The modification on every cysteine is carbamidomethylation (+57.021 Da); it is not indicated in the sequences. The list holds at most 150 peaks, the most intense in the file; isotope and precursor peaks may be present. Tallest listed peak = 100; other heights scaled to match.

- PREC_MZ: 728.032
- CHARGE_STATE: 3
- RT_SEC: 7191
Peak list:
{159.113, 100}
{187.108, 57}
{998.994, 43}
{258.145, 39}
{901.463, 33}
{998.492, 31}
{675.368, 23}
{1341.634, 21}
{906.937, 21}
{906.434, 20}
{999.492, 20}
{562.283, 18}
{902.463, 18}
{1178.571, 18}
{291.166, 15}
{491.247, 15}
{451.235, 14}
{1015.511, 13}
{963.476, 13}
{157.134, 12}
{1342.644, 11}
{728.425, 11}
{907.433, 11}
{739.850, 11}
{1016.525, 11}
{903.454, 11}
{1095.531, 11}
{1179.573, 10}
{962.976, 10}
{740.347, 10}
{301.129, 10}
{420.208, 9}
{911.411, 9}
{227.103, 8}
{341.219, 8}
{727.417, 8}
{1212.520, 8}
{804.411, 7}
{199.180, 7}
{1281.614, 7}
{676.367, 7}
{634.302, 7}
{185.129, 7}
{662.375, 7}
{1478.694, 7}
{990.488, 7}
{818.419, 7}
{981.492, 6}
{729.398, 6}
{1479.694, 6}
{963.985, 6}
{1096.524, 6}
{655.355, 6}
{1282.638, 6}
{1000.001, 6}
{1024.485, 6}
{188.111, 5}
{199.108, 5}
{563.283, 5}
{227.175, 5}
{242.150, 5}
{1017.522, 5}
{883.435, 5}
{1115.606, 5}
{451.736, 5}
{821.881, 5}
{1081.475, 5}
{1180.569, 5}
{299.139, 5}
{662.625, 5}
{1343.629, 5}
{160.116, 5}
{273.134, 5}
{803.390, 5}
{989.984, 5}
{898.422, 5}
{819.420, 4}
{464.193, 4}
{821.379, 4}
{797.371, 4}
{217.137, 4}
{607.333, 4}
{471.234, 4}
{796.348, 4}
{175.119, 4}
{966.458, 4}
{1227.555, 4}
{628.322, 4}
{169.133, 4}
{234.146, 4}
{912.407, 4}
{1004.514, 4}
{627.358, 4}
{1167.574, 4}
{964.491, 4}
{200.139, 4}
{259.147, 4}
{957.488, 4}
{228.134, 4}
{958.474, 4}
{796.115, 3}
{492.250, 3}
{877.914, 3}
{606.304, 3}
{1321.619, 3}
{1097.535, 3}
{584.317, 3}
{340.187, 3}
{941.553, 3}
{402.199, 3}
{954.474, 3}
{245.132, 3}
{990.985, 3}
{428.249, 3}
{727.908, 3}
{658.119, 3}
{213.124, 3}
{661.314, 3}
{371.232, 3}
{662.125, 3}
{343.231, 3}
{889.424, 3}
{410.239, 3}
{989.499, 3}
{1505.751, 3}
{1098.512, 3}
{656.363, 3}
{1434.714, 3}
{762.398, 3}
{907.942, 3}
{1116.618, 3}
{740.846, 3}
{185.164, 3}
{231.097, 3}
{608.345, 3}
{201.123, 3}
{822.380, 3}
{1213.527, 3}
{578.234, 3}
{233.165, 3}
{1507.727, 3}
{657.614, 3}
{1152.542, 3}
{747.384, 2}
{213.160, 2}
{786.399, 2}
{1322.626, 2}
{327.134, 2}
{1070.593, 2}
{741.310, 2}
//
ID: SVALGLYHYYNPELAAEGSK
Assignment confidence: very high
Next best: none
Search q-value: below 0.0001
Protein: ADP-ribosylglycohydrolase (draG, O66816)
Protein positions: 137-156
Species: Aquifex aeolicus
Order taken from the database: S1-V2, S19-K20
Identified fragments:
- int. AL-CO, 157.13
- a2, 159.11
- a2 13C, 160.12
- int. AL, 185.13
- b2, 187.11
- b2 13C, 188.11
- int. PE-CO, 199.11
- int. PE, 227.10
- y2, 234.15
- int. ALG, 242.15
- b3, 258.15
- b3 13C, 259.15
- y6-NH3²⁺, 273.13
- y3, 291.17
- int. YY-CO, 299.14
- int. YH, 301.13
- int. YY, 327.13
- int. PEL, 340.19
- int. VALG, 341.22
- b4, 371.23
- y4-H2O, 402.20
- b5-H2O, 410.24
- y4, 420.21
- b5, 428.25
- y9²⁺, 451.24
- y9²⁺ 13C, 451.74
- int. YHY, 464.19
- int. GLYH, 471.23
- y5, 491.25
- y5 13C, 492.25
- y6, 562.28
- y6 13C, 563.28
- int. HYYN, 578.23
- y7, 675.37
- y7 13C, 676.37
- y13²⁺, 739.85
- y13²⁺ 13C, 740.35
- y13²⁺ 13C2, 740.85
- y8-H2O, 786.40
- y8, 804.41
- y14²⁺, 821.38
- y14²⁺ 13C, 821.88
- y14²⁺ 13C2, 822.38
- y15²⁺, 877.91
- y9, 901.46
- y9 13C, 902.46
- y16²⁺, 906.43
- y16²⁺ 13C, 906.94
- y16²⁺ 13C2, 907.43
- y16²⁺ 13C3, 907.94
- y17²⁺, 962.98
- y17²⁺ 13C, 963.48
- y17²⁺ 13C2, 963.99
- y17²⁺ 13C3, 964.49
- b18-NH3²⁺, 966.46
- y18-H2O²⁺, 989.50
- y18-NH3²⁺, 989.98
- y18-NH3²⁺ 13C, 990.49
- y18-NH3²⁺ 13C2, 990.99
- y18²⁺, 998.49
- y18²⁺ 13C, 998.99
- y18²⁺ 13C2, 999.49
- y18²⁺ 13C3, 1000.00
- b9, 1004.51
- y10, 1015.51
- b10, 1167.57
- y11, 1178.57
- y11 13C, 1179.57
- y11 13C2, 1180.57
- b11, 1281.61
- y12, 1341.63
- y12 13C, 1342.64
- y13, 1478.69
- y13 13C, 1479.69
- b13, 1507.73

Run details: Material from Aquifex aeolicus was analysed. Conditions of this sample: strain: VF5; material: cells; medium: SME mineral medium with thiosulfate under H2/CO2; time: late exponential phase; extract: total protein extract (5% SDS), S-Trap digestion. Digestion protease: trypsin. The spectra come from Q Exactive, and fragmentation was by HCD.